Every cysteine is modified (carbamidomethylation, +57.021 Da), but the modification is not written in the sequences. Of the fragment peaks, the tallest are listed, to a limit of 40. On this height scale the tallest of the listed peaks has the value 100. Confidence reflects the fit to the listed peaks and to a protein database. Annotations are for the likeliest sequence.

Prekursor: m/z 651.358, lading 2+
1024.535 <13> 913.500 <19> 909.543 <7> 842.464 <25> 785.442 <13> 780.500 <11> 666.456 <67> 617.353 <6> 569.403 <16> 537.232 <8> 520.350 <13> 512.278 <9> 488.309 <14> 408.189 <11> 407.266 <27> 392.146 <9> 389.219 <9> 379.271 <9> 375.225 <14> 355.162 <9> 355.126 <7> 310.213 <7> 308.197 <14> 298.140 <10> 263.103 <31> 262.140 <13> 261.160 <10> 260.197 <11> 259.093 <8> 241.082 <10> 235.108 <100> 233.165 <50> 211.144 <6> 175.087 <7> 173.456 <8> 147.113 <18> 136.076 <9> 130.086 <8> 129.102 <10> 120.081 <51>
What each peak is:
- 120.081: immonium F
- 129.102: y1-H2O
- 130.086: y1-NH3
- 147.113: y1
- 233.165: a2
- 261.160: b2
- 262.140: y2
- 298.140: PAE internal
- 355.162: GPAE internal
- 375.225: y3
- 389.219: b3
- 488.309: y4
- 512.278: y10-H2O 2+
- 617.353: y5
- 785.442: y7
- 842.464: y8
- 913.500: y9
- 1024.535: y10-NH3
Best candidate: FIQAGPAEILDK
Conf.: 0.99
Molecular formula: C60H96N14O18
Share of listed intensity explained: 43%
Backbone bonds with an ion: 9 of 11
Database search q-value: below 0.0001
Observed mass: 1300.701 Da
Likely also present: DFEENPPLVIK, charge 2, m/z 650.84; its peaks: y2 260.197, b2 263.103, b3 392.146, y5 569.403, y6 666.456, y7 780.500, y8 909.543

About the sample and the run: The sample comes from Fusobacterium nucleatum subsp. nucleatum ATCC 23726. Cleavage enzyme: trypsin. Note that the data were acquired on Orbitrap Fusion with HCD fragmentation.